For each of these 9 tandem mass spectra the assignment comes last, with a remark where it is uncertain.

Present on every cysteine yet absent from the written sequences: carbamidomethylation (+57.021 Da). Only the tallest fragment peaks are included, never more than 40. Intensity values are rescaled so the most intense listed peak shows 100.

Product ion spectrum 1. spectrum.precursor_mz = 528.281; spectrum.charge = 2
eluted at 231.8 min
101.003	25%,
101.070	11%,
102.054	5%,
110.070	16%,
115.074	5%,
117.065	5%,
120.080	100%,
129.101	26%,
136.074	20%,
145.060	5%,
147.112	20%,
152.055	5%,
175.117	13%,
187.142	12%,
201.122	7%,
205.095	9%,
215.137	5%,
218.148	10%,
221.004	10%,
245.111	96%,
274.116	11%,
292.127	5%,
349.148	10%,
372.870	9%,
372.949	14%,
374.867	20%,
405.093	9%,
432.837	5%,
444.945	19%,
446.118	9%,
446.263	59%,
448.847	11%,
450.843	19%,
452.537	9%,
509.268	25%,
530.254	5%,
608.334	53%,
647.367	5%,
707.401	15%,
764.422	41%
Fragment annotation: {"imm(Q)": 101.070, "a2": 117.065, "imm(F)": 120.080, "y1-H2O": 129.101, "imm(Y)": 136.074, "b2": 145.060, "y1": 147.112, "y2-NH3": 201.122, "internal-FG": 205.095, "y2": 218.148, "b3-H2O": 274.116, "b3": 292.127, "b4": 349.148, "y4": 509.268, "y5": 608.334, "y6": 707.401, "y7": 764.422}
Potential peptides:
1. GSFGVVYQAK | 0.99
Molecular formula: C49H74N12O14
Monoisotopic mass: 1054.5447 Da
Order not shown by the fragments: G1-S2, Y7-Q8

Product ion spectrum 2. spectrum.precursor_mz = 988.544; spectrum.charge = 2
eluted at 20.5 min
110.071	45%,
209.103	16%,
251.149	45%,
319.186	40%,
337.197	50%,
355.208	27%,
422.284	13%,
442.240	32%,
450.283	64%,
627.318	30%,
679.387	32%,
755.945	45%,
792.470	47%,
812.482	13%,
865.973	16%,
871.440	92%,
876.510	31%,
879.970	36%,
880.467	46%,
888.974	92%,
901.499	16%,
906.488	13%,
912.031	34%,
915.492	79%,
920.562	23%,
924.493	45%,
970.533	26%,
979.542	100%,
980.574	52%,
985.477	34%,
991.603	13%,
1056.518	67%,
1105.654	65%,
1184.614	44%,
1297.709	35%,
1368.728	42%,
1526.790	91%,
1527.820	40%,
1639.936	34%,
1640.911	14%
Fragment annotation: {"imm(H)": 110.071, "internal-AH": 209.103, "internal-HL": 251.149, "b3-H2O": 319.186, "b3": 337.197, "y3": 355.208, "a4": 422.284, "y4": 442.240, "b4": 450.283, "y7": 627.318, "b7": 679.387, "b8": 792.470, "y9": 871.440, "b18++": 879.970, "y18-NH3++": 880.467, "y18++": 888.974, "b19-H2O++": 906.488, "b19++": 915.492, "b9": 920.562, "y19++": 924.493, "prec-H2O++": 979.542, "y10": 985.477, "b10": 991.603, "y11": 1056.518, "b11": 1105.654, "y12": 1184.614, "y13": 1297.709, "y14": 1368.728, "y16": 1526.790}
Potential peptides:
1. KAHLGTALKANPFGGASHAK | 0.99
Molecular formula: C88H142N28O24
Monoisotopic mass: 1975.0752 Da
Order not shown by the fragments: G5-T6, P12-F13, G14-A16

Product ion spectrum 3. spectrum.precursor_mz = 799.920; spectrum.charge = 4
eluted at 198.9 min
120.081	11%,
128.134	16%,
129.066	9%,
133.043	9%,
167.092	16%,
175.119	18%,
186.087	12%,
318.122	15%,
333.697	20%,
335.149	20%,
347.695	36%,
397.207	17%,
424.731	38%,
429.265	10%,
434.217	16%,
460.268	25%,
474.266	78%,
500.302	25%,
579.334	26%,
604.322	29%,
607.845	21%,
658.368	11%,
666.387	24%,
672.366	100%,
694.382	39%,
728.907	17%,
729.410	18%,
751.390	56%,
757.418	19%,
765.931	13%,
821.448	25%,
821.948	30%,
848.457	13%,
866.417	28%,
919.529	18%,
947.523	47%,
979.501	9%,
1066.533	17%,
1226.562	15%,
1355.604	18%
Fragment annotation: {"imm(F)": 120.081, "imm(C(cam))": 133.043, "y1": 175.119, "y2-NH3": 318.122, "y2": 335.149, "y3": 434.217, "y5": 604.322, "b7": 751.390, "y7": 866.417, "y8": 979.501, "y9": 1066.533, "y10": 1226.562, "y11": 1355.604}
Potential peptides:
1. (ac)-RAQAQPGVPLRELGQVVECSLDFGLVCR | 0.90
Molecular formula: C137H226N42O42S2
Monoisotopic mass: 3195.6281 Da
Order not shown by the fragments: R1-G7, V8-V17, D22-F23, G24-L25

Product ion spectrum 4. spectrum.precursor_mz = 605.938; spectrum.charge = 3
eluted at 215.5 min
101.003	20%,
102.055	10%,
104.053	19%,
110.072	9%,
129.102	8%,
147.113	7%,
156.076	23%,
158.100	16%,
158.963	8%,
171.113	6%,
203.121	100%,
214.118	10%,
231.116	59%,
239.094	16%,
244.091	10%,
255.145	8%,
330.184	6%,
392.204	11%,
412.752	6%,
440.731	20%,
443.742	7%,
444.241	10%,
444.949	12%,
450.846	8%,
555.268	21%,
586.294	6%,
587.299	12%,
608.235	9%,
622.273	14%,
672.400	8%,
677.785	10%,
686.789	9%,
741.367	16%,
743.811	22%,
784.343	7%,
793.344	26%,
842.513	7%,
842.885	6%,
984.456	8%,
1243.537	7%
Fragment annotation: {"imm(E)": 102.055, "imm(M)": 104.053, "imm(H)": 110.072, "y1": 156.076, "a2": 203.121, "internal-VN": 214.118, "b2": 231.116, "internal-NE": 244.091, "y2": 255.145, "b3": 330.184, "y3": 392.204, "y4": 555.268, "y12++": 622.273, "y13-H2O++": 677.785, "y13++": 686.789, "y6": 741.367, "y14++": 743.811, "y15-H2O++": 784.343, "y15++": 793.344, "y16++": 842.885, "y9": 984.456, "y12": 1243.537}
Potential peptides:
1. MVVNEGSDGGQ(deam)SVYHVH | 0.99
Molecular formula: C76H114N22O28S
Monoisotopic mass: 1814.7894 Da
Order not shown by the fragments: G6-D8, G9-Q11, S12-V13

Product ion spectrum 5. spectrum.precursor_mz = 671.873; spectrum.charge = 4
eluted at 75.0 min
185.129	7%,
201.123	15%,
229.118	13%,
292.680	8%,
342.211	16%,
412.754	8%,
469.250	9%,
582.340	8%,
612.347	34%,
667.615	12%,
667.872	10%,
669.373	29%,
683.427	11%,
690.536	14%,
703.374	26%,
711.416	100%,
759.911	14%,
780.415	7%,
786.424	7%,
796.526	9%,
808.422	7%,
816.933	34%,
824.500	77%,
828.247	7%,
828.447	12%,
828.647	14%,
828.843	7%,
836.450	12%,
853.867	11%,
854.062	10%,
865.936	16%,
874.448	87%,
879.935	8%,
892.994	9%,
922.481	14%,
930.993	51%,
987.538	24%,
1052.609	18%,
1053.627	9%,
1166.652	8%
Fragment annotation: {"internal-SL": 201.123, "internal-LD": 229.118, "b8++": 412.754, "y4": 582.340, "b6": 612.347, "prec-NH3++++": 667.615, "y5": 669.373, "y11++": 703.374, "b7": 711.416, "y12++": 759.911, "y13-NH3++": 808.422, "y13++": 816.933, "b8": 824.500, "y14-NH3++": 865.936, "y14++": 874.448, "y15-NH3++": 922.481, "y15++": 930.993, "y16++": 987.538, "b10": 1052.609, "b11": 1166.652}
Potential peptides:
1. SGPRTLVLLDNLNVRETHSLFFR | 0.90
Molecular formula: C120H194N36O34
Monoisotopic mass: 2683.4558 Da
Order not shown by the fragments: S1-L6, N13-H18, L20-R23

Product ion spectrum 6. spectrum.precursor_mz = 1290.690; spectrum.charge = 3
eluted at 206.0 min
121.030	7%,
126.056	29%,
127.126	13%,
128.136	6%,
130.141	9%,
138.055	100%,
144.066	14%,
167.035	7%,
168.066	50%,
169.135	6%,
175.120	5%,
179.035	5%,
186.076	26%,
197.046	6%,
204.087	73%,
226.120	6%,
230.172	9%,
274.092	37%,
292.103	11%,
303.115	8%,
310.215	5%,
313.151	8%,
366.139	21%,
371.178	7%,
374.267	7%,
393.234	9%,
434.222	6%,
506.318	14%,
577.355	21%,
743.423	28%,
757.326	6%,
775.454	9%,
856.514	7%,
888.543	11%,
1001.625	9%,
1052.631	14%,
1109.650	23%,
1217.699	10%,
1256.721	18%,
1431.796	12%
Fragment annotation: {"y1": 175.120, "y3": 434.222, "y6": 743.423, "y7": 856.514, "y9": 1052.631, "y10": 1109.650, "y11": 1256.721}
Potential peptides:
1. TRYIAPTILTDVDPQSPVM(ox)QEEIFGPVLPIVCVR | 0.60

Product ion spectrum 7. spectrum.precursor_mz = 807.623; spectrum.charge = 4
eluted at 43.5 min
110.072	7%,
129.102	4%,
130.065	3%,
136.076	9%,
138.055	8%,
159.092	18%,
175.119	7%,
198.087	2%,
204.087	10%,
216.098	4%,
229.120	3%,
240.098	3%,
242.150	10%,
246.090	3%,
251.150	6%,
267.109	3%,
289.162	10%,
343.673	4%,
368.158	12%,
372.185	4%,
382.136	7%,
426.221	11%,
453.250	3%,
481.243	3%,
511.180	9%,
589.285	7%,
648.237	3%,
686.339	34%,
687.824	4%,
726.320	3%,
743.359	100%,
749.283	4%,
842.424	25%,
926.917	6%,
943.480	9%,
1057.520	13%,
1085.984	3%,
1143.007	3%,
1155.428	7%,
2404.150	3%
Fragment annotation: {"imm(H)": 110.072, "imm(Y)": 136.076, "imm(W)": 159.092, "y1": 175.119, "internal-NT-H2O": 198.087, "internal-NT": 216.098, "internal-EV": 229.120, "internal-MN": 246.090, "internal-EH": 267.109, "y2": 289.162, "y5++": 343.673, "internal-EHT": 368.158, "y6++": 372.185, "b3": 382.136, "y3": 426.221, "b4": 511.180, "y4": 589.285, "b5": 648.237, "y5": 686.339, "y11++": 687.824, "y6": 743.359, "b6": 749.283, "y7": 842.424, "b15++": 926.917, "y8": 943.480, "y9": 1057.520, "b9": 1155.428}
Potential peptides:
1. DEHEHTYQDKEEVVLWMNTVGPYHNR at M+1 | 0.90
Molecular formula: C141H204N40O46S
Monoisotopic mass: 3225.4574 Da
Order not shown by the fragments: D1-H3, Y7-D9, K10-L15, W16-M17

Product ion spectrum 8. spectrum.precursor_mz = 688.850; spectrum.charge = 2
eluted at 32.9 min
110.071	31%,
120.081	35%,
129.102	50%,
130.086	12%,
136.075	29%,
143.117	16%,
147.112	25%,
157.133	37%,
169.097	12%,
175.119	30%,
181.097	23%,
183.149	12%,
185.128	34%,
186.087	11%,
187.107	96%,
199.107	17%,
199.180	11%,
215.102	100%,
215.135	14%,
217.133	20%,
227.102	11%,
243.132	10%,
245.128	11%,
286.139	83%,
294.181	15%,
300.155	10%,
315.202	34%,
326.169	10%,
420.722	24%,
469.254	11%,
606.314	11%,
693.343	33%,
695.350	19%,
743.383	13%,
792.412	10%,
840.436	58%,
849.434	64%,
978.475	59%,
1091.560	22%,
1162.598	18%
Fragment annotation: {"imm(H)": 110.071, "imm(F)": 120.081, "internal-AL-CO": 157.133, "y1": 175.119, "internal-AL": 185.128, "a2": 187.107, "b2": 215.102, "internal-LE": 243.132, "b3": 286.139, "internal-LEG": 300.155, "y3": 469.254, "y4": 606.314, "y5": 693.343, "y6": 792.412, "y7": 849.434, "y8": 978.475, "y9": 1091.560, "y10": 1162.598}
Potential peptides:
1. DVALEGVSHFFR | 0.99
Molecular formula: C63H93N17O18
Monoisotopic mass: 1375.6884 Da
Order not shown by the fragments: D1-V2

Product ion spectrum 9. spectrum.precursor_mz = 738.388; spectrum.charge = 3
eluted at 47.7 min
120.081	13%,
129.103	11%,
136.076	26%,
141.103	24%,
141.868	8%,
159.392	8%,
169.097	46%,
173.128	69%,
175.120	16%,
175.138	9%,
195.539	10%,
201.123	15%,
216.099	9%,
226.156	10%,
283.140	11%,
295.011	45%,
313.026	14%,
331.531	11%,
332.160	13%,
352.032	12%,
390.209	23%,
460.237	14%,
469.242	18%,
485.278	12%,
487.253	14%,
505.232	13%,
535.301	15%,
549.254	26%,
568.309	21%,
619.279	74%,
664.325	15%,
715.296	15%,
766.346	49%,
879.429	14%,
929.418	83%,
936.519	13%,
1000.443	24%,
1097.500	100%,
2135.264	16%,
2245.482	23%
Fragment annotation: {"imm(F)": 120.081, "imm(Y)": 136.076, "internal-PA-CO": 141.103, "internal-PA": 169.097, "internal-TV-CO": 173.128, "y1": 175.120, "internal-TV": 201.123, "internal-SQ": 216.099, "internal-PAY": 332.160, "y3": 390.209, "y4": 505.232, "y9++": 549.254, "y5": 619.279, "y6": 766.346, "y7": 929.418, "y8": 1000.443, "y9": 1097.500}
Potential peptides:
1. (carb)-QPVKHAVITVPAYFNDSQR | 0.90
Molecular formula: C99H153N29O29
Monoisotopic mass: 2212.1389 Da
Order not shown by the fragments: Q1-V10, S17-Q18

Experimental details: Source organism: Homo sapiens. Fragmentation by HCD.